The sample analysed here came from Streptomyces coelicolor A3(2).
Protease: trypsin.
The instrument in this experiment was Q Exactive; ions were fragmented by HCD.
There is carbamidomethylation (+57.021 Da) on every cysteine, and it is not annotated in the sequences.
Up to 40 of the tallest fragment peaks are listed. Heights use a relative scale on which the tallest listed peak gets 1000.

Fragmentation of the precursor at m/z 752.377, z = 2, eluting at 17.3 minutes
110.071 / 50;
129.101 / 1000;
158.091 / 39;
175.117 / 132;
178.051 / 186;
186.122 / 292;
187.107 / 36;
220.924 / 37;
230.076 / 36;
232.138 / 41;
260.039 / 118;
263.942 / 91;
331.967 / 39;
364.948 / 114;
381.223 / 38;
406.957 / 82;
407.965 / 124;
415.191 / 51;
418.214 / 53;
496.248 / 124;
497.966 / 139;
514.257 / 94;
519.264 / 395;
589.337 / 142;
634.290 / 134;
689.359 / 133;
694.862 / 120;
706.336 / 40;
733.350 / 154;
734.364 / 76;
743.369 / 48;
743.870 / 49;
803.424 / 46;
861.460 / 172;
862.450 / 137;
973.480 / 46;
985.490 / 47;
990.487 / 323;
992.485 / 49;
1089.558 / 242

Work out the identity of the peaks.
175.12 (y1); 232.14 (y2); 418.21 (y3); 519.26 (y4); 634.29 (y5); 733.35 (y6); 861.46 (y7); 990.49 (y8); 1089.56 (y9); 694.86 (y13²⁺); 230.08 (b3); 415.19 (b5); 514.26 (b6); 985.49 (b10); 158.09 (y1-NH3); 973.48 (y8-NH3); 496.25 (b6-H2O); 743.37 (parent-H2O²⁺); 743.87 (parent-NH3²⁺); 186.12 (internal GK)

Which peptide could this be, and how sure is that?
DGGGKVEKVDTWGR - confident, 99%

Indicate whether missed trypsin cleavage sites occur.
2: after K5 and K8.

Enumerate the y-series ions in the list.
y1, y2, y3, y4, y5, y6, y7, y8, y9 and y13.

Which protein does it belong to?
Small ribosomal subunit protein bS6 (rpsF, Q9X8U2), residues 32 to 45.